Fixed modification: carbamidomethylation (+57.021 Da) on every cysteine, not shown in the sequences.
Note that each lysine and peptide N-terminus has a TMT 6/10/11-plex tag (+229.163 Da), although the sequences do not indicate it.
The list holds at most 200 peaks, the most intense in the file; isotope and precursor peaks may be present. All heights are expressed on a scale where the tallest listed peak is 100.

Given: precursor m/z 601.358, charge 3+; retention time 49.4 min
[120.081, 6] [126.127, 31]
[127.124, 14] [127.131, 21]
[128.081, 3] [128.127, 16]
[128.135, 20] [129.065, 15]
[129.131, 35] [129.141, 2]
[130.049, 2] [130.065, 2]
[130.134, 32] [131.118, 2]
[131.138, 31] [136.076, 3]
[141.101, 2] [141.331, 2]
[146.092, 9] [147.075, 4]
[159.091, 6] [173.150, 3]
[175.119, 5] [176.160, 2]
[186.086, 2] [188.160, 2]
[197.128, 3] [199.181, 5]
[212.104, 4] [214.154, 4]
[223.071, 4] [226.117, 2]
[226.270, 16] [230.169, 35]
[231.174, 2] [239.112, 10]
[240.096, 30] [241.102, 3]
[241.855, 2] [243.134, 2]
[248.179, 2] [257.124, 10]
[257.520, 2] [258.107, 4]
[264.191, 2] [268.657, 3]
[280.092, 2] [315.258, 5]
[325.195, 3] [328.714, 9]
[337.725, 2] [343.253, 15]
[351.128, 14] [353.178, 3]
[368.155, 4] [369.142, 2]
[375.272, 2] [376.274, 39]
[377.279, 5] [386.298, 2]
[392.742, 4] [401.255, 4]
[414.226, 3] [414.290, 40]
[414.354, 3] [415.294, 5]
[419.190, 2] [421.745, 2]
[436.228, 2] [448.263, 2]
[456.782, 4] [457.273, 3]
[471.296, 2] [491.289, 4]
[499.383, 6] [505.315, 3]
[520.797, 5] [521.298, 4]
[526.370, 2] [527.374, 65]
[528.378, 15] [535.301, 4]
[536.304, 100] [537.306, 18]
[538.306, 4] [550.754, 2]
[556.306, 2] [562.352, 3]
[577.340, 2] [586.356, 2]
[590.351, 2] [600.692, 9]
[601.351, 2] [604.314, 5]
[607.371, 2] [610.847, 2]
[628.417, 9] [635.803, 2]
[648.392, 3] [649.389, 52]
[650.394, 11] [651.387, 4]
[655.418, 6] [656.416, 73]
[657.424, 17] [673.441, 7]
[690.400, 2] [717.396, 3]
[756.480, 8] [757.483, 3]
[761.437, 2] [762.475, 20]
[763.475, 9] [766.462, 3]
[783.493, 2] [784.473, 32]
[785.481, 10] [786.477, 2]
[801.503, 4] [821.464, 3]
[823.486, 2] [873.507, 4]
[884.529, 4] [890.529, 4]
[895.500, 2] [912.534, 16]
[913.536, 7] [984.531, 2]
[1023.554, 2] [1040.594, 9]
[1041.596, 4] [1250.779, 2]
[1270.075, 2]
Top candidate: LALEQQQLICK, probability 0.99
Modified residues: only the fixed ones | Calculated mass: 1801.0537 Da | Matched intensity: 75% | Bond coverage: 10 of 10 | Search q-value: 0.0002 | Protein match: Calcium homeostasis endoplasmic reticulum protein (CHERP, Q8IWX8) | Residues: 60-70 | Protein's organism: Homo sapiens | Measured neutral mass: 1801.052 Da | Residues the ladder does not order: none
Labelled peaks: 376.274: y1+ | 536.304: y2+ | 268.657: y2++ | 649.389: y3+ | 325.195: y3++ | 762.475: y4+ | 890.529: y5+ | 343.253: b1+ | 414.290: b2+ | 527.374: b3+ | 656.416: b4+ | 784.473: b5+ | 912.534: b6+ | 1040.594: b7+ | 873.507: y5-NH3+ | 766.462: b5-H2O+ | 895.500: b6-NH3+ | 1023.554: b7-NH3+ | 315.258: a1+ | 386.298: a2+ | 499.383: a3+ | 628.417: a4+ | 756.480: a5+ | 240.096: int EQ-H2O | 243.134: int LE | 257.124: int QQ | 258.107: int EQ | 230.169: tag ion | 126.127: reporter | 127.124: reporter | 127.131: reporter | 128.127: reporter | 128.135: reporter | 129.131: reporter | 129.141: reporter | 130.134: reporter | 131.138: reporter | 231.174: tag ion iso1 | 241.102: int EQ-H2O iso1 | 377.279: y1+ iso1 | 415.294: b2+ iso1 | 528.378: b3+ iso1 | 537.306: y2+ iso1 | 538.306: y2+ iso2 | 650.394: y3+ iso1 | 657.424: b4+ iso1 | 757.483: a5+ iso1 | 763.475: y4+ iso1 | 785.481: b5+ iso1 | 786.477: b5+ iso2 | 913.536: b6+ iso1 | 1041.596: b7+ iso1

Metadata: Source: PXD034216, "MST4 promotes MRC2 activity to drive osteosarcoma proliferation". The sample material stems from Homo sapiens. Sample details: strain: SaOS-2; material: osteosarcoma cells; tmt mix: MST4 overexpression and empty vector control, three replicates each. Digestion: trypsin. The mass spectrometer used was Orbitrap Fusion, with HCD as the fragmentation method.